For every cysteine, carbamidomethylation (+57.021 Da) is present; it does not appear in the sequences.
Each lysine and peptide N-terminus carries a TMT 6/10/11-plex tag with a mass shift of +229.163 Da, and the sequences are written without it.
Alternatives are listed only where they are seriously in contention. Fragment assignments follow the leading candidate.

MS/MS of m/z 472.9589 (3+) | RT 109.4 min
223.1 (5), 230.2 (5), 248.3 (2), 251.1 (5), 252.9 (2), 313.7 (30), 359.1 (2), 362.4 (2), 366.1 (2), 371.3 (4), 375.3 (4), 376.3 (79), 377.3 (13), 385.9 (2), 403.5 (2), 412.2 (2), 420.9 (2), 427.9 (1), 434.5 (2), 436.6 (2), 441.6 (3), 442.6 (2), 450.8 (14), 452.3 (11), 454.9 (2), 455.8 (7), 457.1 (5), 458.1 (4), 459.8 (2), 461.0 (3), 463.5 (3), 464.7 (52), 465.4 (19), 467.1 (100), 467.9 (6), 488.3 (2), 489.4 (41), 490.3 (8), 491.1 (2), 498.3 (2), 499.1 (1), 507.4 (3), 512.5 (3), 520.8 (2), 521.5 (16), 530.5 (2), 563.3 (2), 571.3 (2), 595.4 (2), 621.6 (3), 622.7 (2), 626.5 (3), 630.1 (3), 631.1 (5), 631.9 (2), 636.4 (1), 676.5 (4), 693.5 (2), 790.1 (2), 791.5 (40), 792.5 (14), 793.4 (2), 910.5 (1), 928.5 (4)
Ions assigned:
mz,ion
467.1,precursor-H2O(3+)
376.3,y1
464.7,b6(2+)
489.4,y2
791.5,b5
313.7,y3(2+)
521.5,b7(2+)
792.5,b5 iso1
490.3,y2 iso1
455.8,b6-H2O(2+)
676.5,b4
928.5,b6
371.3,y4(2+)
626.5,y3
362.4,y4-H2O(2+)
First choice: FVSLDHIK
Chance of being right: 0.99
Mods: only the fixed ones; Explained intensity: 71%; Bonds covered: 4 of 7; From protein: DNA excision repair protein ERCC-6-like (ERCC6L, Q2NKX8); Residues: 384-391; Species: Homo sapiens; Observed mass: 1415.855 Da

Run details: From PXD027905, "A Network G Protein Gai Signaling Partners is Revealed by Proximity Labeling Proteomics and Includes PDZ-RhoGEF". This one is from Homo sapiens. Cleavage enzyme: trypsin. MS2 spectra: CID, acquired on Orbitrap Fusion. Fragment masses are of low resolution, good to about 0.5 m/z.